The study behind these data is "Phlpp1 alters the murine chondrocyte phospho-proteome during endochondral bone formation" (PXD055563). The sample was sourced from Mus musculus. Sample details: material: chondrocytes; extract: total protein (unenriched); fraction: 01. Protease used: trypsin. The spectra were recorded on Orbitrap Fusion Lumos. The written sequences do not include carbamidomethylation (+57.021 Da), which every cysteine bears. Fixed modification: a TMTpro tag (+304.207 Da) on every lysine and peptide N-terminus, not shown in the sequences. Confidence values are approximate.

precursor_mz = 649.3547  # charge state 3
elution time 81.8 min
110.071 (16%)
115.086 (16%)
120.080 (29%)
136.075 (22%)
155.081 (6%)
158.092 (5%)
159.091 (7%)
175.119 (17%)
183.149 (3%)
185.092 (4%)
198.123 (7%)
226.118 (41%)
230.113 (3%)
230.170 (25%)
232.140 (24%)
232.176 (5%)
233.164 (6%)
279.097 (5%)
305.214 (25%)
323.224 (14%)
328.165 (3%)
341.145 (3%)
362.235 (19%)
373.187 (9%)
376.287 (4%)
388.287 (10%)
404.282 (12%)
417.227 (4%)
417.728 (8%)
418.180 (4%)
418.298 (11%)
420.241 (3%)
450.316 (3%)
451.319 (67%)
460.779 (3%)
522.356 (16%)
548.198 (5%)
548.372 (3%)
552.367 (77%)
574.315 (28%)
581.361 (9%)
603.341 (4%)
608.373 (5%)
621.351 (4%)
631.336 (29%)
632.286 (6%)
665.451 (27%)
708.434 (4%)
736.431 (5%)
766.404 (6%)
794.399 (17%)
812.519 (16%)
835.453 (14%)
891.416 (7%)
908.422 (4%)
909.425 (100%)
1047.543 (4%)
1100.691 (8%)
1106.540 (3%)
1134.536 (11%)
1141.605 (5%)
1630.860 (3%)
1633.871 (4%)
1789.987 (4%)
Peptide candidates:
- GPN[+0.9840]GYDPQFITK | 0.98
Modifications: deamidation on N3
Molecular formula: C77[13C]14H138N16[15N]4O26
Calculated monoisotopic mass: 1945.0442 Da
Precursor mass error: -1.0 ppm
Cleavages seen: 9 of 11
Taxon: Mus musculus
Measured neutral mass: 1945.042 Da
Annotated peaks: 120.08 [imm F] | 136.08 [imm Y] | 198.12 [int. PQ-CO] | 226.12 [int. PQ] | 279.10 [int. YD] | 305.21 [cleaved tag] | 341.15 [int. DPQ] | 362.24 [b(1)] | 373.19 [int. PQF] | 451.32 [y(1)] | 548.20 [int. PN[+0.9840]GYD] | 552.37 [y(2)] | 574.32 [b(3)] | 603.34 [a(4)] | 631.34 [b(4)] | 665.45 [y(3)] | 766.40 [a(5)] | 794.40 [b(5)] | 812.52 [y(4)] | 891.42 [b(6)-H2O] | 909.43 [b(6)] | 1106.54 [a(8)] | 1134.54 [b(8)]